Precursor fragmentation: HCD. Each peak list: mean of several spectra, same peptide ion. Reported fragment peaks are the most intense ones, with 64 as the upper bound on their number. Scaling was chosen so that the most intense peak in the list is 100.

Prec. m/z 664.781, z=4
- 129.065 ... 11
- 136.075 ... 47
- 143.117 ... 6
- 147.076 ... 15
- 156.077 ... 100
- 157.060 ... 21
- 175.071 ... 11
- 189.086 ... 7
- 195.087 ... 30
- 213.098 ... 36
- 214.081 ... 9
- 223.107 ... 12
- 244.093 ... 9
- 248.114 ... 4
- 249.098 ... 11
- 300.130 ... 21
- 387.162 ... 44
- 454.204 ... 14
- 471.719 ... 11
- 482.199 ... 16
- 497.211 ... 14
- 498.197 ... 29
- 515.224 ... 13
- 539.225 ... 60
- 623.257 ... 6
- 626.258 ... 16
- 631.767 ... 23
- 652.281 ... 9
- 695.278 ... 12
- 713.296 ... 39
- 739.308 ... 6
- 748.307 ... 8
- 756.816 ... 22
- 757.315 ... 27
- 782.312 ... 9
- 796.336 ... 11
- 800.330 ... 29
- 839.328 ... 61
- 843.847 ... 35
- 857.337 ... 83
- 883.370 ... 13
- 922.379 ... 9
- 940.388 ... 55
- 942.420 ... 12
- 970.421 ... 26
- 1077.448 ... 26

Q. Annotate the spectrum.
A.
* 156.077 = y1+ +H
* 213.098 = y2+ +G
* 300.130 = y3+ +S
* 387.162 = y4+ +S
* 515.224 = y5+ +Q
* 652.281 = y6+ +H
* 739.308 = y7+ +S
* 796.336 = y8+ +G
* 883.370 = y9+ +S
* 940.388 = y10+ +G
* 1077.448 = y11+ +H
* 631.767 = y13++ +GQ
* 756.816 = y15++ +SY
* 843.847 = y17++ +SS
* 482.199 = b4+
* 539.225 = b5+ +G
* 626.258 = b6+ +S
* 713.296 = b7+ +S
* 800.330 = b8+ +S
* 857.337 = b9+ +G
* 970.421 = b10+ +L
* 757.315 = b23+++
* 195.087 = y2-H2O+
* 497.211 = y5-H2O+
* 498.197 = y5-NH3+
* 922.379 = y10-H2O+
* 623.257 = y13-NH3++
* 748.307 = y15-NH3++
* 695.278 = b7-H2O+
* 782.312 = b8-H2O+
* 839.328 = b9-H2O+
* 189.086 = a2+
* 454.204 = a4+
* 942.420 = a10+
* 147.076 = int(SS-CO)
* 157.060 = int(SS-H2O)
* 175.071 = int(SS)
* 136.075 = immonium Y

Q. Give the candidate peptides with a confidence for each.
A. SEQHGSSSGLSSSYGQHGSGSHQSSGH (prob. 99%)

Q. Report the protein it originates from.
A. Hornerin (HRNR, Q86YZ3), residues 739 to 765.

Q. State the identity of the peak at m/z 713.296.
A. The peak at m/z 713.296 is b7+: the first 7 residues (SEQHGSS), charge 1+.